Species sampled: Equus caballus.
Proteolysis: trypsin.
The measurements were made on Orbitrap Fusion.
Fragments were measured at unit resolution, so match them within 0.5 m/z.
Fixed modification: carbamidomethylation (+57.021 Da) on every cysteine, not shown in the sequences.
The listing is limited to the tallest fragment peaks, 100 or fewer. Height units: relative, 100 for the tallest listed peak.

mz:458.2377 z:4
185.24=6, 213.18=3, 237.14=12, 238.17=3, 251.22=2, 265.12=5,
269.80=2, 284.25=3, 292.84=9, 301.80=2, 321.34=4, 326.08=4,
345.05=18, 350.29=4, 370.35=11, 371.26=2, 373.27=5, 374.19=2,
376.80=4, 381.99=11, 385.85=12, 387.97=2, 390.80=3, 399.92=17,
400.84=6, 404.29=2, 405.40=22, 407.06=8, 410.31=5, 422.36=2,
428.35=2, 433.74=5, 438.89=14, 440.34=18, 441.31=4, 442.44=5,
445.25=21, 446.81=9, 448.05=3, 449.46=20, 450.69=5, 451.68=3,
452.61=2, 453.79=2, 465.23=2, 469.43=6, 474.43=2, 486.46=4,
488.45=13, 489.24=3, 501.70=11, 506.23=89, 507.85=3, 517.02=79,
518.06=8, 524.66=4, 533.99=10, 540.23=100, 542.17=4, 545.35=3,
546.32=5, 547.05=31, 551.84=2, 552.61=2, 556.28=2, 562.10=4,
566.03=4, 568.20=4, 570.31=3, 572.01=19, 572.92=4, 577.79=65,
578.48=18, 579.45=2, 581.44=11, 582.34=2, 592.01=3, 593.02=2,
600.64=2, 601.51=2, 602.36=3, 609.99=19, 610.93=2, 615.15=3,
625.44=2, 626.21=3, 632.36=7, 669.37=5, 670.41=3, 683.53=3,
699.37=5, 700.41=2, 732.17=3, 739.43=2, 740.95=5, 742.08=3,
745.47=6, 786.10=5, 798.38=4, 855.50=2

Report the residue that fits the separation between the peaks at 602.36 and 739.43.
Peak-to-peak difference 137.07; matches histidine (H), residue mass 137.06.

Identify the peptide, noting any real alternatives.
VLHS[Formyl]FGEGVHHLDNLK
Match probability: 0.90
Close rivals: n/a

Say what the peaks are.
- b2, 213.18
- y9+++, 345.05
- b3, 350.29
- y6++, 370.35
- b7++, 399.92
- y11+++, 407.06
- y7++, 438.89
- b4, 465.23
- y8++, 488.45
- y9++, 517.02
- y14+++, 540.23
- y15+++, 577.79
- y10++, 581.44
- y5, 602.36
- y11++, 609.99
- b6, 669.37
- b6 iso1, 670.41
- y6, 739.43
- b7, 798.38

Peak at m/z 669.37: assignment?
The peak at m/z 669.37 is assigned to b6, which represents the first 6 residues (VLHSFG), charge 1+.